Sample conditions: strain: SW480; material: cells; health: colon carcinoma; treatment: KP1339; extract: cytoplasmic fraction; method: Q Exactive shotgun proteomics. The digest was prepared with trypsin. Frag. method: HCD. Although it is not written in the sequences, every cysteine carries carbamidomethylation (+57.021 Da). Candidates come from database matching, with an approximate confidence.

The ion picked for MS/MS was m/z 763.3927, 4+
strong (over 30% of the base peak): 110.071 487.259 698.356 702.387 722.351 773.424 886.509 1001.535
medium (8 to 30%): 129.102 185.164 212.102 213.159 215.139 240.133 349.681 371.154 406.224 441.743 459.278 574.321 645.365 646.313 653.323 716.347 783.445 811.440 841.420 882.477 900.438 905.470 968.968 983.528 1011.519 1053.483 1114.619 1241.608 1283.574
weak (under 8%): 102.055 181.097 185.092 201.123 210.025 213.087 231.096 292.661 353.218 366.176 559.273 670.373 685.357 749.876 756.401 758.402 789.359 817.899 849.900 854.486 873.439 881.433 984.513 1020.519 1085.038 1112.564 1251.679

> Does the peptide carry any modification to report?
No, nothing to report.

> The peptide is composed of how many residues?
29 residues.

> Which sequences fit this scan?
RTASAPNLAETEKETAEHLDLAGASSRPK (0.99)

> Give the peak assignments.
698.36 = b7+, 110.07 = immonium H, 702.39 = y7+, 722.35 = b20+++, 773.42 = y8+, 487.26 = b5+, 1001.54 = y10+, 886.51 = y9+, 129.10 = y1-H2O+, 811.44 = b8+, 1011.52 = b10+, 646.31 = b18+++, 406.22 = b8++, 882.48 = b9+, 900.44 = b17++, 1114.62 = y11+, 212.10 = internal-PN, 1241.61 = b12+, 783.45 = a8+, 645.37 = y6+, 841.42 = y16++, 441.74 = b9++, 349.68 = b7++, 905.47 = y17++, 983.53 = y10-H2O+, 968.97 = b18++, 685.36 = b13++, 102.06 = immonium E, 1251.68 = y12+, 1085.04 = y20++, 292.66 = b6++, 231.10 = internal-ET, 984.51 = y10-NH3+, 854.49 = a9+, 749.88 = b14++, 366.18 = internal-HLD, 213.09 = internal-ET-H2O, 1020.52 = y19++, 1112.56 = b11+, 756.40 = y8-NH3+

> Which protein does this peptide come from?
Liprin-beta-1 (PPFIBP1, Q86W92), residues 537 to 565.

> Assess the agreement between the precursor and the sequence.
The computed m/z is 763.3930; the error is therefore -0.4 ppm.

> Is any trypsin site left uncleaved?
2, on the C-terminal side of R1 and K13.